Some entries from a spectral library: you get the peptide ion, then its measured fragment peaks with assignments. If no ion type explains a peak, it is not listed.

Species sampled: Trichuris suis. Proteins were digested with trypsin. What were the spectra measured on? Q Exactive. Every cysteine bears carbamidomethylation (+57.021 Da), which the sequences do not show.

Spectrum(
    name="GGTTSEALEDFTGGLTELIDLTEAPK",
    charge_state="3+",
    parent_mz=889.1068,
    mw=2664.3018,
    ms2=[(185.09,150,"internal-TT-H2O"),(197.13,105,"internal-LT-H2O"),(203.10,124,"internal-TT"),(213.09,106,"internal-TE-H2O"),(215.14,157,"internal-LT"),(216.10,152,"b(3)"),(217.08,75,"internal-SE"),(226.15,152,"y(2)-H2O"),(229.12,78,"internal-ID"),(231.10,272,"internal-TE"),(243.13,120,"internal-LE"),(244.17,937,"y(2)"),(288.12,80,"internal-SEA"),(299.14,203,"b(4)-H2O"),(315.20,463,"y(3)"),(342.20,100,"internal-LID"),(344.18,149,"internal-LTE"),(358.16,82,"internal-LED"),(426.23,80,"y(4)-H2O"),(444.25,236,"y(4)"),(459.21,101,"internal-DLTE"),(515.21,137,"b(6)-H2O"),(545.29,380,"y(5)"),(586.25,182,"b(7)-H2O"),(604.26,141,"b(7)"),(658.38,356,"y(6)"),(699.33,204,"b(8)-H2O"),(717.34,113,"b(8)"),(773.40,1000,"y(7)"),(828.37,108,"b(9)-H2O"),(846.38,114,"b(9)"),(886.49,990,"y(8)"),(961.41,93,"b(10)"),(999.58,612,"y(9)"),(1128.62,391,"y(10)"),(1229.66,413,"y(11)"),(1305.57,112,"b(14)-H2O"),(1323.57,157,"b(14)"),(1456.80,96,"y(14)")]
)
ID confidence: very high

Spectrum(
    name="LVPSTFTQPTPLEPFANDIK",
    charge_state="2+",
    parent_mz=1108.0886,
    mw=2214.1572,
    ms2=[(167.08,92,"internal-PS-H2O"),(185.09,87,"internal-PS"),(185.17,95,"a(2)"),(212.10,78,"internal-TQ-H2O"),(213.16,59,"b(2)"),(221.13,41,"internal-TF-CO"),(230.11,61,"internal-TQ"),(245.13,45,"internal-PF"),(249.12,64,"internal-TF"),(260.20,74,"y(2)"),(268.13,297,"internal-PST-H2O"),(286.14,142,"internal-PST"),(340.19,91,"internal-PLE"),(433.21,112,"internal-PSTF"),(489.27,88,"y(4)"),(534.26,99,"internal-PSTFT"),(538.29,67,"internal-PTPLE"),(545.24,159,"internal-PFAND"),(560.31,89,"y(5)"),(658.32,64,"internal-PFANDI"),(662.31,249,"internal-PSTFTQ"),(787.41,77,"y(7)-NH3"),(804.42,838,"y(7)"),(915.46,73,"y(8)-H2O"),(933.47,119,"y(8)"),(1002.01,43,"y(18)^2"),(1143.61,491,"y(10)"),(1244.66,79,"y(11)"),(1323.70,101,"y(12)-H2O"),(1324.70,108,"y(12)-H2O M+1"),(1341.71,1000,"y(12)"),(1451.76,54,"y(13)-H2O"),(1452.74,175,"y(13)-NH3"),(1570.82,140,"y(14)"),(1717.89,52,"y(15)")]
)
ID confidence: very high

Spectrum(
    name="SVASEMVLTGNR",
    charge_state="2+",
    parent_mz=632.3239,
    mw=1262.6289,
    ms2=[(102.06,42,"imm E"),(104.05,29,"imm M"),(112.09,28,"imm R-NH3"),(141.07,34,"internal-AS-H2O"),(158.09,26,"y(1)-NH3"),(159.08,68,"internal-AS"),(159.11,1000,"a(2)"),(175.12,139,"y(1)"),(187.11,600,"b(2)"),(199.07,39,"internal-SE-H2O"),(217.08,46,"internal-SE"),(231.12,35,"internal-MV"),(240.14,41,"b(3)-H2O"),(258.15,160,"b(3)"),(261.09,25,"internal-EM"),(270.11,87,"internal-ASE-H2O"),(288.12,77,"internal-ASE"),(327.17,39,"b(4)-H2O"),(329.16,27,"y(3)-NH3"),(330.11,23,"internal-SEM-H2O"),(346.18,143,"y(3)"),(348.12,57,"internal-SEM"),(419.16,50,"internal-ASEM"),(430.21,54,"y(4)-NH3"),(447.23,289,"y(4)"),(456.21,66,"b(5)-H2O"),(543.29,26,"y(5)-NH3"),(560.32,482,"y(5)"),(587.25,31,"b(6)-H2O"),(659.38,370,"y(6)"),(790.42,425,"y(7)"),(901.46,31,"y(8)-H2O"),(919.47,187,"y(8)"),(1006.50,355,"y(9)"),(1059.53,48,"y(10)-H2O"),(1060.52,40,"y(10)-NH3"),(1077.54,458,"y(10)")]
)
ID confidence: very high

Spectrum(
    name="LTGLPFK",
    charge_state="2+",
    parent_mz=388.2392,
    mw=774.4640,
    ms2=[(70.07,132,"imm P"),(74.06,34,"imm T"),(84.08,33,"imm K-NH3"),(86.10,1000,"imm L/I"),(120.08,50,"imm F"),(129.10,52,"y(1)-H2O"),(130.09,35,"y(1)-NH3"),(147.11,118,"y(1)"),(159.08,13,"internal-TG"),(187.14,195,"a(2)"),(197.13,13,"b(2)-H2O"),(215.14,58,"b(2)"),(217.13,106,"internal-PF-CO"),(245.13,114,"internal-PF"),(254.15,30,"b(3)-H2O"),(268.17,20,"internal-GLP"),(272.16,14,"b(3)"),(276.17,16,"y(2)-H2O"),(294.18,99,"y(2)"),(373.22,35,"y(3)-H2O"),(391.23,534,"y(3)"),(504.32,20,"y(4)"),(561.34,75,"y(5)"),(662.39,73,"y(6)")]
)
ID confidence: very high

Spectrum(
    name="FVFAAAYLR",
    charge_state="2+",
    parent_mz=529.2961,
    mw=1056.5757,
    ms2=[(86.10,1000,"imm L/I"),(112.09,24,"imm R-NH3"),(115.09,29,"internal-AA-CO"),(120.08,877,"imm F"),(136.08,108,"imm Y"),(143.08,26,"internal-AA"),(158.09,27,"y(1)-NH3"),(175.12,210,"y(1)"),(191.12,63,"internal-FA-CO"),(219.11,68,"internal-FA"),(219.15,563,"a(2)"),(247.14,181,"b(2)"),(271.18,38,"y(2)-NH3"),(288.20,29,"y(2)"),(290.15,37,"internal-FAA"),(306.14,22,"internal-AAY"),(361.19,21,"internal-FAAA"),(394.21,36,"b(3)"),(434.24,24,"y(3)-NH3"),(451.27,40,"y(3)"),(522.30,84,"y(4)"),(593.34,246,"y(5)"),(664.38,237,"y(6)"),(811.45,504,"y(7)"),(910.51,19,"y(8)")]
)
ID confidence: very high

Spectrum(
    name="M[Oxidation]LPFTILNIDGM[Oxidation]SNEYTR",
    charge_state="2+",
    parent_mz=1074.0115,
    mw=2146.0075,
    ms2=[(175.12,325,"y(1)"),(233.13,1000,"a(2)"),(261.13,353,"b(2)"),(276.17,135,"y(2)"),(294.18,138,"b(3)-CH4SO"),(328.17,792,"internal-PFT-H2O"),(346.18,742,"internal-PFT"),(439.23,214,"y(3)"),(441.25,419,"b(4)-CH4SO"),(459.26,354,"internal-LPFT"),(572.34,144,"internal-PFTIL"),(588.28,159,"b(5)-H2O"),(606.30,175,"b(5)"),(701.38,199,"b(6)-H2O"),(719.37,124,"b(6)"),(769.35,277,"y(6)"),(909.41,833,"y(8)-CH4SO"),(935.45,142,"y(16)-NH3^2"),(973.40,780,"y(8)"),(1024.43,570,"y(9)-CH4SO"),(1088.43,834,"y(9)"),(1137.52,350,"y(10)-CH4SO"),(1201.52,349,"y(10)"),(1251.56,857,"y(11)-CH4SO"),(1315.56,794,"y(11)"),(1364.64,948,"y(12)-CH4SO"),(1428.64,790,"y(12)"),(1477.72,332,"y(13)-CH4SO"),(1541.71,266,"y(13)"),(1578.78,311,"y(14)-CH4SO"),(1642.78,218,"y(14)"),(1822.90,354,"y(16)-CH4SO"),(1886.91,221,"y(16)")]
)
ID confidence: very high